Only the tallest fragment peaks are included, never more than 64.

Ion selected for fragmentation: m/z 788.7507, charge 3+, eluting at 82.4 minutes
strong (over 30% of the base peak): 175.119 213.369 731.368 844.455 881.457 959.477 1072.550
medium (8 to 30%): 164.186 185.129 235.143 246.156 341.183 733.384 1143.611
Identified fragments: y1 (175.119), y2 (246.156), y7 (731.368), y8 (844.455), y9 (959.477), y10 (1072.550), y11 (1143.611), b7 (881.457), y14-H2O++ (733.384), a2 (235.143), internal AI (185.129), internal PDK (341.183)
Assignment: YVSDRFLPDKAIDLIDEAGAR (good)
Mods: none; Chemical formula: C105H166N28O34; Calculated monoisotopic mass: 2363.2121 Da; Explained intensity: 92%; Cleavages seen: 8 of 20; Neutral mass: 2363.230 Da

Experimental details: The biological source of the sample is Microbacterium sp. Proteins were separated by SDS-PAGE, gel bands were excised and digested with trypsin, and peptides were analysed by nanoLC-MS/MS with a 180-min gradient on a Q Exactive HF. Recorded for this sample: strain: HG3. Cleaved with trypsin. Data were collected on Q Exactive HF.